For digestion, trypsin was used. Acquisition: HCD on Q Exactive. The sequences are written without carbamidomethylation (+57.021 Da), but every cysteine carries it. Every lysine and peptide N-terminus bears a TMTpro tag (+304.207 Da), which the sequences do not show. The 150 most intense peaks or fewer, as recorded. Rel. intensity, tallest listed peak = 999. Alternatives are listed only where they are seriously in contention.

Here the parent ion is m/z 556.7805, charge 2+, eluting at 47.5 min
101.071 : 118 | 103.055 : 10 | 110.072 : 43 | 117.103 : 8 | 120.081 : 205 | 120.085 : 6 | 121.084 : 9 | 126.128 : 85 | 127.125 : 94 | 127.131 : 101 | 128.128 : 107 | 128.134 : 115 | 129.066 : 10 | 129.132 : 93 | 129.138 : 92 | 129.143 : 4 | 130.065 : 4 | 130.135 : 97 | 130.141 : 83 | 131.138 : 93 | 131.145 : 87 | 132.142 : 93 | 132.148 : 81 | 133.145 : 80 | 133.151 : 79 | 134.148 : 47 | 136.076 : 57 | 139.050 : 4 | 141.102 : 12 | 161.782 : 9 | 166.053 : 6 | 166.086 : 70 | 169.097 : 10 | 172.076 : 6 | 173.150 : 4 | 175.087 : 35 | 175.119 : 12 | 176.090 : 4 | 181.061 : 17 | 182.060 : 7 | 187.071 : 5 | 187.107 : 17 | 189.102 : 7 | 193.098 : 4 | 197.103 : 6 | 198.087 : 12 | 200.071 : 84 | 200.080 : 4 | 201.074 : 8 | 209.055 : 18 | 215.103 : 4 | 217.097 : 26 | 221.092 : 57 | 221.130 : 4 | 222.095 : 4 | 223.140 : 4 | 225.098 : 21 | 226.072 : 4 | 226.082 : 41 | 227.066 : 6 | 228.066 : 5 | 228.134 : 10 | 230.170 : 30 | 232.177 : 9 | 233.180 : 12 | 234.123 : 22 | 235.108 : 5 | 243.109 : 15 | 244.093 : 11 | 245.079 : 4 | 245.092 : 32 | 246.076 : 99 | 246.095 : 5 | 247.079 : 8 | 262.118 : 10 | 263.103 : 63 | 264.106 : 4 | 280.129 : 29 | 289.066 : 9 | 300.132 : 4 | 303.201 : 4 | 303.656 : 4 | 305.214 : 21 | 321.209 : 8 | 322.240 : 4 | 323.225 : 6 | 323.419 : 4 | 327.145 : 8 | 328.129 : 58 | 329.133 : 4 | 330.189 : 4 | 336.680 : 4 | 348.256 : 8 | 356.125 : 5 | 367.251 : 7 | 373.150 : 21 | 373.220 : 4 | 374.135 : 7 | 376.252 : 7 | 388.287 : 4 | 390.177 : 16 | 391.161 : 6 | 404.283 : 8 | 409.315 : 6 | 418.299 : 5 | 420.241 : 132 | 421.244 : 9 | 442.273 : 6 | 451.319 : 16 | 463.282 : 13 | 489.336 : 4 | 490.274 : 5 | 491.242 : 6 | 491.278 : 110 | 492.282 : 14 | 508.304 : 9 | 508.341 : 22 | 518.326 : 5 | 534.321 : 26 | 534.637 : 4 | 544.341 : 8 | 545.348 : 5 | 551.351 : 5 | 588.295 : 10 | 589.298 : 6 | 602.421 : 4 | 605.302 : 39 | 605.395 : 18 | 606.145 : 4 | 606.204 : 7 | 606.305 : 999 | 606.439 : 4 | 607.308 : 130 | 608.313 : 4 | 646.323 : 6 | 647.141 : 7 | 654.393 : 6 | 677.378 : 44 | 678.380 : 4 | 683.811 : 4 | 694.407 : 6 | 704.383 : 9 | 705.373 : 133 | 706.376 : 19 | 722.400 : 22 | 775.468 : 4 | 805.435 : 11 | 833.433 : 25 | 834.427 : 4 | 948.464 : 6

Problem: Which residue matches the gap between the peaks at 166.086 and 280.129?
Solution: Spacing 114.043 -> asparagine (N), residue mass 114.043.

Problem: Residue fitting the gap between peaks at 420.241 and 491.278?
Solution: It works out to 71.037, which fits alanine (A) (residue mass 71.037).

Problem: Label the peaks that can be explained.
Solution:
166.086 y1 +F
280.129 y2 +N
420.241 b1 +D
491.278 b2 +A
606.305 b3 +D
705.373 b4 +V
833.433 b5 +Q
262.118 y2-H2O
263.103 y2-NH3
390.177 y3-H2O
391.161 y3-NH3
588.295 b3-H2O
463.282 a2
677.378 a4
805.435 a5
187.071 internal-AD
187.107 internal-DV-CO
215.103 internal-DV
228.134 internal-VQ
243.109 internal-QN
101.071 Imm-Q
120.081 Imm-F
305.214 cleaved tag
126.128 tag reporter
127.125 tag reporter
127.131 tag reporter
128.128 tag reporter
128.134 tag reporter
129.132 tag reporter
129.138 tag reporter
129.143 tag reporter
130.135 tag reporter
130.141 tag reporter
131.138 tag reporter
131.145 tag reporter
132.142 tag reporter
132.148 tag reporter
133.145 tag reporter
133.151 tag reporter
134.148 tag reporter
121.084 Imm-F isotope
264.106 y2-NH3 isotope
421.244 b1 isotope
492.282 b2 isotope
589.298 b3-H2O isotope
607.308 b3 isotope
608.313 b3 2nd isotope
678.380 a4 isotope
706.376 b4 isotope

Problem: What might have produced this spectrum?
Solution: DADVQNF
How sure: confident, 99%

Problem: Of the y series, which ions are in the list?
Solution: y1 and y2.